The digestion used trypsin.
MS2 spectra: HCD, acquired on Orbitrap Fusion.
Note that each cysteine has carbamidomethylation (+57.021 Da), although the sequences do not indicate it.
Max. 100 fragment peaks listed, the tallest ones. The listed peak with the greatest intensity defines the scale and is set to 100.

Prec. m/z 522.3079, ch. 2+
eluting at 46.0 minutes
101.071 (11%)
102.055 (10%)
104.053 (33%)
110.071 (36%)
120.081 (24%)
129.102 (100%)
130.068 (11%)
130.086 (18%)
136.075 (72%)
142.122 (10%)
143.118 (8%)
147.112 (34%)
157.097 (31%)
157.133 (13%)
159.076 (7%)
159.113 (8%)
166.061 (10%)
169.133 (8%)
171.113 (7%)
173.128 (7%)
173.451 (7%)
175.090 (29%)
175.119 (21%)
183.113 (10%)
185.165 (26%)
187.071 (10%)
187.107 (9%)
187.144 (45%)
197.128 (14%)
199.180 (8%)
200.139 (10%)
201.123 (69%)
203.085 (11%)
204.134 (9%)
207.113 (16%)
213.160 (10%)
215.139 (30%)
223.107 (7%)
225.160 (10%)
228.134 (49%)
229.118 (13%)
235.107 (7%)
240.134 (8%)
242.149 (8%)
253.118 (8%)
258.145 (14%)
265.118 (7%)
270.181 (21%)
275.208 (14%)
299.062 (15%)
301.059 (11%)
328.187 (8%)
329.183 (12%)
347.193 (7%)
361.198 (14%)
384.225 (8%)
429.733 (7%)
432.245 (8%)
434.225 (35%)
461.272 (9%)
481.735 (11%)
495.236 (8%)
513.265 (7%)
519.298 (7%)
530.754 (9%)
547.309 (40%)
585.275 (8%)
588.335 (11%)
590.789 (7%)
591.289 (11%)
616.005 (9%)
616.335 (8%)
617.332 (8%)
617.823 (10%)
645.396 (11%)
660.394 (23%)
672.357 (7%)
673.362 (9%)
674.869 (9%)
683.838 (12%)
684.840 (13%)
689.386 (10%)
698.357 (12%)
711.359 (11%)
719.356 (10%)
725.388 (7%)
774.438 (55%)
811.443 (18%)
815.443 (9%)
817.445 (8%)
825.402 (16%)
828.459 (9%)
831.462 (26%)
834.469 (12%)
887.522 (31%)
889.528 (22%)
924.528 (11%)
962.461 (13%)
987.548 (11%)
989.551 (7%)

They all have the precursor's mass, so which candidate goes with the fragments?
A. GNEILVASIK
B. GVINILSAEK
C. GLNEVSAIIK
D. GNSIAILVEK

Which one? B, GVINILSAEK.

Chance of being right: 99%
Peak annotations: immonium E = 102.055; a2+ = 129.102; y1-NH3+ = 130.086; y1+ = 147.112; b2+ = 157.097; y2-H2O+ = 258.145; b3+ = 270.181; y3-H2O+ = 329.183; y3+ = 347.193; b4+ = 384.225; y4+ = 434.225; y5+ = 547.309; y6+ = 660.394; y7+ = 774.438; y8+ = 887.522